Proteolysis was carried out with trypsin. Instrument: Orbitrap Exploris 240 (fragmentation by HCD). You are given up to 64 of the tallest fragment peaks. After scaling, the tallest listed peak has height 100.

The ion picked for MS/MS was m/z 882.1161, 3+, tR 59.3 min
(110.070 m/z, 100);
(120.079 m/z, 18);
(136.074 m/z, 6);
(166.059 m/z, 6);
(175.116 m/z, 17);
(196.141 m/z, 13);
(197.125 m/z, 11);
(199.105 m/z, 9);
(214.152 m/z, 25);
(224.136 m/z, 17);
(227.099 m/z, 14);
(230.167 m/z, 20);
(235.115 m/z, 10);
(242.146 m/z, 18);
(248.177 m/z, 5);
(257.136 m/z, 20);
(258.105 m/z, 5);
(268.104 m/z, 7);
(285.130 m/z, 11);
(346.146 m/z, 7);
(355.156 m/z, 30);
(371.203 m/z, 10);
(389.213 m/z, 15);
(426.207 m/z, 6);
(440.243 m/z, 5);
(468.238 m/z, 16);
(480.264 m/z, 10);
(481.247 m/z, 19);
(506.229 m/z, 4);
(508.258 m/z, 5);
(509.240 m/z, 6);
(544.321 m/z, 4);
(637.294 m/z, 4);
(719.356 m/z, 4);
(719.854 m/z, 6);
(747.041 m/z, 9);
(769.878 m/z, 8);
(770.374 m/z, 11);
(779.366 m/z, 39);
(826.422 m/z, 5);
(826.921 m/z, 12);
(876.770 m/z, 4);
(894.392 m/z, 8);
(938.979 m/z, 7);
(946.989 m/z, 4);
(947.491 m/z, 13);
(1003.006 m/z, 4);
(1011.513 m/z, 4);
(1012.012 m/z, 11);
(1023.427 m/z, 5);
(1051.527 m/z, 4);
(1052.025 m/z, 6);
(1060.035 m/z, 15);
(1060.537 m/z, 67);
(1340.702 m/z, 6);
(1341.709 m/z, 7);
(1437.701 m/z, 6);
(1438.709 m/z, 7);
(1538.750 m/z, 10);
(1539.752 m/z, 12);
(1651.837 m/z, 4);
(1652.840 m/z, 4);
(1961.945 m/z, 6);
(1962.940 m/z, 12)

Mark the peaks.
110.070 → imm(H)
120.079 → imm(F)
136.074 → imm(Y)
175.116 → y1
199.105 → int PE-28
214.152 → a2
224.136 → b2-18
227.099 → int PE
230.167 → whole tag
235.115 → int HP
242.146 → b2
257.136 → int FH-28
258.105 → int EQ
285.130 → int FH
355.156 → int PEQ
371.203 → b3-18
389.213 → b3
468.238 → int PEQL
506.229 → y4-17
508.258 → b4-18
509.240 → b4-17
544.321 → int GK[TMT6plex]E
637.294 → y5
719.356 → y11^2
719.854 → y11^2+i
769.878 → y12^2
770.374 → y12^2+i
779.366 → y7
826.422 → y13^2
894.392 → y8
946.989 → y15^2
1011.513 → y16^2
1023.427 → y9
1051.527 → y17-17^2
1052.025 → y17-17^2+i
1060.035 → y17^2
1437.701 → y11
1438.709 → y11+i
1538.750 → y12
1539.752 → y12+i
1651.837 → y13
1652.840 → y13+i

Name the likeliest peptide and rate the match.
QLFHPEQLITGK[TMT6plex]EDAANNYAR
Confidence: very high, 99%

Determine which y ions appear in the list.
y1, y5, y7, y8, y9, y11, y12, y13, y15, y16 and y17.

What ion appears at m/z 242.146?
That peak, m/z 242.146, is b2: the first 2 residues (QL), charge 1+.

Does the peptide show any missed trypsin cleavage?
Yes, 1: after K12.